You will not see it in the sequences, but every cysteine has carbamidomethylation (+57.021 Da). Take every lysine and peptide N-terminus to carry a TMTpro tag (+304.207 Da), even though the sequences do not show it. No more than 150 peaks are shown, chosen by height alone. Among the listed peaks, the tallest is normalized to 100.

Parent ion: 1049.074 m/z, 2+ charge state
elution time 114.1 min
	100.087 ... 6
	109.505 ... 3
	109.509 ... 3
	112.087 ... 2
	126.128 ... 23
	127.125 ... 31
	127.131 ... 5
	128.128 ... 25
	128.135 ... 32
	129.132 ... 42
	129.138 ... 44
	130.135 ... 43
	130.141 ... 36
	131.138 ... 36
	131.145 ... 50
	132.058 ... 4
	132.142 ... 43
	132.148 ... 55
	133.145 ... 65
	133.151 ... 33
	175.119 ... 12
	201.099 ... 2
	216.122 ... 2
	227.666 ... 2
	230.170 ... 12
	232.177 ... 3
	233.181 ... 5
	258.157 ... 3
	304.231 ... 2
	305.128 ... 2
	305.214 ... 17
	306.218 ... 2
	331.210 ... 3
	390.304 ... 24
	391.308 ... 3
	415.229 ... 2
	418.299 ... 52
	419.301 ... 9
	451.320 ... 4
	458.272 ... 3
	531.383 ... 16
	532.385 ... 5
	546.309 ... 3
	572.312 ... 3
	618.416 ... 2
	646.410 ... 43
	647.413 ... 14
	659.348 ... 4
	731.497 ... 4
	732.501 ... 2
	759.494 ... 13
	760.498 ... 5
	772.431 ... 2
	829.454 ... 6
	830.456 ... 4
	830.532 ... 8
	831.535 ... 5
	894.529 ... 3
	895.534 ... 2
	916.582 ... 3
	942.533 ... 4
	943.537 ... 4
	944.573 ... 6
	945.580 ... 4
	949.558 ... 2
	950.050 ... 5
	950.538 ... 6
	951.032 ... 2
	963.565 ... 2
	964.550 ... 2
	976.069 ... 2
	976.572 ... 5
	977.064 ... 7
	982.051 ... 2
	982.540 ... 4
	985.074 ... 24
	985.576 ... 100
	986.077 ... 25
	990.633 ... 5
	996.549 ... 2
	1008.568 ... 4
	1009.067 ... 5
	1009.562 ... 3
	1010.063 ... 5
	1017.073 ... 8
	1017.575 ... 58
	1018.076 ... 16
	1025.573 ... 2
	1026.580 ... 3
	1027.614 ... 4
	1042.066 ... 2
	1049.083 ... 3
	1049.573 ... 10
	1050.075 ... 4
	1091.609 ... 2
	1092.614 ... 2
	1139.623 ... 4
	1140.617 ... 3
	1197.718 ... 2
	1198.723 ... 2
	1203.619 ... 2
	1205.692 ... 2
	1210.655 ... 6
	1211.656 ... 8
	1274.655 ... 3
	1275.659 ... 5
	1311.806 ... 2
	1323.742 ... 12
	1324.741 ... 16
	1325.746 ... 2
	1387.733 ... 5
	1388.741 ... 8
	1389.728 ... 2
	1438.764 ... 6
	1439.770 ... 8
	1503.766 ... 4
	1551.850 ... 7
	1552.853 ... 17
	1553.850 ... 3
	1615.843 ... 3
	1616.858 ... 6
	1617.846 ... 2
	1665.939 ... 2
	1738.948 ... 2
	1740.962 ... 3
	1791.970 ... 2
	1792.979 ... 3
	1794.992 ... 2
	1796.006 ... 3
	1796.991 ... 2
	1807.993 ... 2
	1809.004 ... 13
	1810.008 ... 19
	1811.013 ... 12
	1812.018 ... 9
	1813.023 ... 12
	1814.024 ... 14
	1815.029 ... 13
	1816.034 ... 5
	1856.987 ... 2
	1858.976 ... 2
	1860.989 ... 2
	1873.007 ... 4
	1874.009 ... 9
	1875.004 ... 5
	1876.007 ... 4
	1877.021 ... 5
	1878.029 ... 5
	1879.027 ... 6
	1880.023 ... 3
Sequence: ILDIANM[Oxidation]LGLSNTVM[Oxidation]R
P(correct): 0.99
Share of listed intensity explained: 59%
Backbone bonds with an ion: 8 of 15
Order taken from the database: L8-M15
Peak identities: 112.087: Imm-R-NH3 | 126.128: reporter ion | 127.125: reporter ion | 127.131: reporter ion | 128.128: reporter ion | 128.135: reporter ion | 129.132: reporter ion | 129.138: reporter ion | 130.135: reporter ion | 130.141: reporter ion | 131.138: reporter ion | 131.145: reporter ion | 132.142: reporter ion | 132.148: reporter ion | 133.145: reporter ion | 133.151: reporter ion | 175.119: y1 | 258.157: y2-CH4SO | 305.128: y2-NH3 | 305.214: tag ion | 306.218: tag ion+i | 390.304: a1 | 391.308: a1+i | 418.299: b1 | 419.301: b1+i | 458.272: y4-CH4SO | 531.383: b2 | 532.385: b2+i | 572.312: y5-CH4SO | 618.416: a3 | 646.410: b3 | 647.413: b3+i | 659.348: y6-CH4SO | 731.497: a4 | 732.501: a4+i | 759.494: b4 | 760.498: b4+i | 772.431: y7-CH4SO | 829.454: y8-CH4SO | 830.456: y8-CH4SO+i | 830.532: b5 | 831.535: b5+i | 916.582: a6 | 942.533: y9-CH4SO | 943.537: y9-CH4SO+i | 944.573: b6 | 945.580: b6+i | 1017.073: precursor-CH4SO(2+) | 1027.614: b7-CH4SO | 1091.609: b7 | 1092.614: b7+i | 1197.718: b9-CH4SO | 1198.723: b9-CH4SO+i | 1203.619: y11-CH4SO | 1274.655: y12-CH4SO | 1275.659: y12-CH4SO+i | 1387.733: y13-CH4SO | 1388.741: y13-CH4SO+i | 1615.843: y15-CH4SO | 1616.858: y15-CH4SO+i

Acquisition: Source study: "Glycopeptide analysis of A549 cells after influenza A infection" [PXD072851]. Experimental condition: organism: Homo sapiens; influenza A virus; strain: A549; material: cells; fraction: F14. Proteins were digested with trypsin. The peptide ions were fragmented by HCD.